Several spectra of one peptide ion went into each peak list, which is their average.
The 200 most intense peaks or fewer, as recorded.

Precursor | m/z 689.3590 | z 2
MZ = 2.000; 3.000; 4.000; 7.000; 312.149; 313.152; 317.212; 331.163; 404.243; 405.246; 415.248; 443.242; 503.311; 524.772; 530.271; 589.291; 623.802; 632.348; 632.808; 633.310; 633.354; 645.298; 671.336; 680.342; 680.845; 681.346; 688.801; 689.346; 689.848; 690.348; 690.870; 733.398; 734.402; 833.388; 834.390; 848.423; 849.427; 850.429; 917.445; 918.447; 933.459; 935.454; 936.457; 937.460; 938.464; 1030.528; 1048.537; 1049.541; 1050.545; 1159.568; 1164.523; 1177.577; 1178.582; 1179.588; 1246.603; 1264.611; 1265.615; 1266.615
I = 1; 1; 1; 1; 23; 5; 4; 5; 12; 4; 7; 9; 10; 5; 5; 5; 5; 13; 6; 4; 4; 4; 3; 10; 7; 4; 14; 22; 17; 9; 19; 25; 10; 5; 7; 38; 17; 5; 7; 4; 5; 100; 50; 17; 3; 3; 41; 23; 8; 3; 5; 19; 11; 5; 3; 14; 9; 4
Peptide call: LSELSDTEVSGLK (firm, 99%)
Calculated mass: 1376.7035 Da; Matched intensity: 91%; Backbone bonds with an ion: 10 of 12
Assignments: 312.149 = b3-H2O | 313.152 = b3-H2O iso1 | 317.212 = y3 | 404.243 = y4 | 405.246 = y4 iso1 | 415.248 = a4 | 443.242 = b4 | 503.311 = y5 | 524.772 = y10^2 | 530.271 = b5 | 589.291 = y11^2 | 623.802 = y12-H2O^2 | 632.348 = y6 | 632.808 = y12^2 | 633.310 = y12^2 iso1 | 633.354 = y6 iso1 | 645.298 = b6 | 680.342 = precursor-H2O^2 | 680.845 = precursor-H2O^2 iso1 | 681.346 = precursor-H2O^2 iso2 | 689.346 = precursor^2 | 689.848 = precursor^2 iso1 | 690.348 = precursor^2 iso2 | 733.398 = y7 | 734.402 = y7 iso1 | 848.423 = y8 | 849.427 = y8 iso1 | 850.429 = y8 iso2 | 917.445 = y9-H2O | 918.447 = y9-H2O iso1 | 935.454 = y9 | 936.457 = y9 iso1 | 937.460 = y9 iso2 | 938.464 = y9 iso3 | 1030.528 = y10-H2O | 1048.537 = y10 | 1049.541 = y10 iso1 | 1050.545 = y10 iso2 | 1159.568 = y11-H2O | 1177.577 = y11 | 1178.582 = y11 iso1 | 1179.588 = y11 iso2 | 1246.603 = y12-H2O | 1264.611 = y12 | 1265.615 = y12 iso1 | 1266.615 = y12 iso2

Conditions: The specimen is from Zea mays. The technique used to fragment the peptides was CID.